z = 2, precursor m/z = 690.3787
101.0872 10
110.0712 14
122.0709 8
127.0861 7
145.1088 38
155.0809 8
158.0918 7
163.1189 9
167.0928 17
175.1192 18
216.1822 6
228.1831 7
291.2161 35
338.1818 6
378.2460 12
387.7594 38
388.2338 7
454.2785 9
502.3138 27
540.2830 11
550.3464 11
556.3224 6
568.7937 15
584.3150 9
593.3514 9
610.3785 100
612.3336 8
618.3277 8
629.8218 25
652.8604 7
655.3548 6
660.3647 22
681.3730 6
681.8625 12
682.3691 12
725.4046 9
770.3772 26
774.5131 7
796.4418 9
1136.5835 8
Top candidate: [iTRAQ4plex]-VGPE[Carbamidomethyl]ADK[iTRAQ4plex]YR
Reliability: favoured, 75%
Competing matches: -
Ions assigned: 127.09 [int GP-CO] | 145.11 [cleaved tag] | 155.08 [int GP] | 158.09 [y1-NH3] | 175.12 [y1] | 216.18 [a1] | 338.18 [y2] | 388.23 [int DK[iTRAQ4plex]] | 540.28 [y7(2+)] | 556.32 [a4] | 568.79 [y8(2+)] | 584.32 [b4] | 593.35 [y3-NH3] | 610.38 [y3] | 655.35 [b5] | 681.37 [precursor-H2O(2+)] | 681.86 [precursor-NH3(2+)] | 682.37 [precursor-NH3(2+) 13C] | 725.40 [y4] | 770.38 [b6] | 796.44 [y5] | 1136.58 [y8]

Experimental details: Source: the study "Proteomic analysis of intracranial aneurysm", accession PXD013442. The sample material stems from Homo sapiens. Conditions of this sample: material: brain vessel tissue; groups in itraq mix: control and three intracranial aneurysm subgroups (pooled). Cleavage enzyme: trypsin. Mass spectrometer LTQ Orbitrap, fragmentation HCD.